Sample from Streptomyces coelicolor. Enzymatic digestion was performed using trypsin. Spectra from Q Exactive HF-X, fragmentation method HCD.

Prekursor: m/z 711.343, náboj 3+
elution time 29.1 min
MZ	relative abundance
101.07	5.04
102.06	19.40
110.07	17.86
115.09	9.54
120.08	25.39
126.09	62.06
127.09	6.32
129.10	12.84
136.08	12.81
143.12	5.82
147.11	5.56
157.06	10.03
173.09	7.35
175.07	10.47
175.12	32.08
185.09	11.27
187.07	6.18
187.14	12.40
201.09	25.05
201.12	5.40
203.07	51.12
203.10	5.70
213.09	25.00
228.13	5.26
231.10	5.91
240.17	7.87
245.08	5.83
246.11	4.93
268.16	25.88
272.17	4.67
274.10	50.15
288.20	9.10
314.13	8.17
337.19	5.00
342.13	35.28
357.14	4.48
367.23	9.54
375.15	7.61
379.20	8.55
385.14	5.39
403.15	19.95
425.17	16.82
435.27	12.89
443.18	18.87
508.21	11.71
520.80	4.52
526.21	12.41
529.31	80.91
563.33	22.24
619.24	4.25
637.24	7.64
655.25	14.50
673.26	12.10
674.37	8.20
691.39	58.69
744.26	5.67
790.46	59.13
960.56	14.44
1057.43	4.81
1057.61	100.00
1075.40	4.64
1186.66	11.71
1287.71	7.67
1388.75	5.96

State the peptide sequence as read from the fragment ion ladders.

The precursor's neutral mass is 2131.007 Da, given m/z 711.343 and charge 3+.

y ions: C-terminus first, starting mass water plus a proton (19.018):
y1 175.12: +156.10 = R
y2 288.20: +113.08 = L/I
y3 435.27: +147.07 = F
y4 563.33: +128.06 = Q
y5 691.39: +128.06 = Q
y6 790.46: +99.07 = V
y ion 960.56: +170.10 = a gap that fits A + V, or G + L/I (order open)
y ion 1057.61: +97.05 = P
y ion 1186.66: +129.05 = E
y ion 1287.71: +101.05 = T
y ion 1388.75: +101.04 = T
Last y -> MH+ (whole peptide): 743.26 = an unassigned stretch

b-ion ladder, read starting at the N-terminus, from a single proton (1.007):
b2 203.07: +202.06 = a gap that fits A + M, or D + S (order open)
b3 274.10: +71.03 = A
b4 403.15: +129.05 = E
b ion 744.26: +341.11 = an unassigned stretch
b ion 1075.40: +331.14 = an unassigned stretch

These steps get as far as <gap 202.06>AE<gap 341.11>TTEP<gap 170.10>VQQFLR, leaving the gaps open. Each L may be isoleucine.

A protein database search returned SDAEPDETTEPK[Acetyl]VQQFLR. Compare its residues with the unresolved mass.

202.06 = SD (calculated 202.059)
341.11 = PDE (calculated 341.122)
170.10 = K[Acetyl] (calculated 170.106)
Peptide mass: 2131.007 Da (calculated).

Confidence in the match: firm
Annotation: 1057.61 = y8 | 529.31 = y8^2 | 126.09 = K(ac)-17 immonium | 790.46 = y6 | 691.39 = y5 | 203.07 = b2 | 274.10 = b3 | 342.13 = internal EPD | 175.12 = y1 | 268.16 = internal PK[Acetyl] | 120.08 = F immonium | 201.09 = internal AE | 213.09 = internal PD | 563.33 = y4 | 403.15 = b4 | 102.06 = E immonium | 443.18 = internal PDET | 960.56 = y7 | 435.27 = y3 | 1186.66 = y9 | 185.09 = internal PD-28 | 175.07 = a2 | 367.23 = internal PK[Acetyl]V | 288.20 = y2 | 240.17 = internal PK[Acetyl]-28 | 1287.71 = y10 | 375.15 = a4 | 173.09 = internal AE-28 | 187.07 = internal DA | 1388.75 = y11 | 231.10 = internal ET | 245.08 = internal DE | 143.12 = K(ac) immonium | 744.26 = b7 | 385.14 = b4-18 | 228.13 = internal VQ | 101.07 = Q immonium | 246.11 = a3 | 1075.40 = b10 | 520.80 = y8-17^2